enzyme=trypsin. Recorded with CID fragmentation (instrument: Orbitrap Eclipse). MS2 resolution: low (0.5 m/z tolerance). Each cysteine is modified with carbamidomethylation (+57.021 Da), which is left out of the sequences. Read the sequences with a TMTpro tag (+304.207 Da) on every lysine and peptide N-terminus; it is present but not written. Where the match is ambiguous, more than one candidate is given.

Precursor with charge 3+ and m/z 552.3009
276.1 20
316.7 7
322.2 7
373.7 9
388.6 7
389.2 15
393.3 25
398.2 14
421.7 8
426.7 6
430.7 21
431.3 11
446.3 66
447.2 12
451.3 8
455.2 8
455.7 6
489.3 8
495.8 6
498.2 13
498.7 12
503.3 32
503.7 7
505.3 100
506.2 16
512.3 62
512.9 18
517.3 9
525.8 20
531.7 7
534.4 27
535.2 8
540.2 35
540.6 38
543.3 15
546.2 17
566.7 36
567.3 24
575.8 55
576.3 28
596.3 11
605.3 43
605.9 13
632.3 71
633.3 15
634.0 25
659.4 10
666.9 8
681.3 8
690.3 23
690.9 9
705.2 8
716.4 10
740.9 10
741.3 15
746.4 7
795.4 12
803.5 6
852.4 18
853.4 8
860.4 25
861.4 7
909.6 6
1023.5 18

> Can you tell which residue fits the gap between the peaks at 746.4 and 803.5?
The distance between the peaks is 57.1, which fits the residue mass of glycine (G), 57.0.

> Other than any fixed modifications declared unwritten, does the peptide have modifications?
No modifications to list.

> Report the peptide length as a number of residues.
Length: 13 residues.

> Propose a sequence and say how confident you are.
#1 TVPGSGGYWGLTR, 99%

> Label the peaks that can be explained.
276.1	y2
389.2	y3
446.3	y4
632.3	y5
316.7	y5^2+
795.4	y6
398.2	y6^2+
852.4	y7
426.7	y7^2+
455.2	y8^2+
498.7	y9^2+
575.8	y11^2+
505.3	b2
659.4	b4
746.4	b5
803.5	b6
860.4	b7
430.7	b7^2+
1023.5	b8
512.3	b8^2+
605.3	b9^2+
634.0	b10^2+
690.3	b11^2+
740.9	b12^2+
393.3	b6-18^2+
421.7	b7-18^2+
503.3	b8-18^2+
596.3	b9-18^2+
447.2	y4 iso1
506.2	b2 iso1
633.3	y5 iso1
853.4	y7 iso1
861.4	b7 iso1

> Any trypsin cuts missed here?
Missed cleavages: none.

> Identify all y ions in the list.
y2, y3, y4, y5, y6, y7, y8, y9 and y11.